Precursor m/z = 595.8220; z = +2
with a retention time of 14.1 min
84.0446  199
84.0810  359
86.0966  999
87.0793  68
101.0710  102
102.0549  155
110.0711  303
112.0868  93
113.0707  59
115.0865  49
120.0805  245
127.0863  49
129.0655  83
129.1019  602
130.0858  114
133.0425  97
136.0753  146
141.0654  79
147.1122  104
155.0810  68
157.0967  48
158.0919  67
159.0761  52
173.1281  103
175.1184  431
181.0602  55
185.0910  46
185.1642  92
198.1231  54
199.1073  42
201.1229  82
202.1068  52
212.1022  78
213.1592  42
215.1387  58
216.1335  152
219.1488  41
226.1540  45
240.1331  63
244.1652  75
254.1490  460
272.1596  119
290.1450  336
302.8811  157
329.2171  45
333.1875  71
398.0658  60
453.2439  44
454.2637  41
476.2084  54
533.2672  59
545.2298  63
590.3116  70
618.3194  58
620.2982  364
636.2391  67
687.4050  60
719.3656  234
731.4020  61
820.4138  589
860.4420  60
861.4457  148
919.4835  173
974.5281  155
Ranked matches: {"GTLVTVSAESAR": "99%"}
Mods: none; Elemental formula: C49H87N15O19; Calculated monoisotopic mass: 1189.6303 Da; Intensity explained: 50%; Bond coverage: 8 of 11; From protein: Igh protein (Igh, Q58E61); Position in protein: 134-145; Protein's organism: Mus musculus; Neutral mass: 1189.629 Da
Peak identities: 84.0446 = E-H2O immonium, 86.0966 = L/I immonium, 102.0549 = E immonium, 112.0868 = R-NH3 immonium, 141.0654 = b2-H2O, 158.0919 = y1-NH3, 159.0761 = b2, 173.1281 = internal VT-CO, 175.1184 = y1, 185.1642 = internal LV-CO, 201.1229 = internal VT, 213.1592 = internal LV, 215.1387 = internal TL, 244.1652 = a3, 254.1490 = b3-H2O, 272.1596 = b3, 333.1875 = y3, 454.2637 = b5-H2O, 533.2672 = y5, 620.2982 = y6, 719.3656 = y7, 820.4138 = y8, 919.4835 = y9

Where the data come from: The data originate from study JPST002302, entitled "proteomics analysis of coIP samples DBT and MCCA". Sample organism: Mus musculus. Conditions of this sample: genotype: wild type; treatment: IgG control pull-down. Digestion enzyme: trypsin. Mass spectrometer: Q Exactive. Fragmentation method: HCD.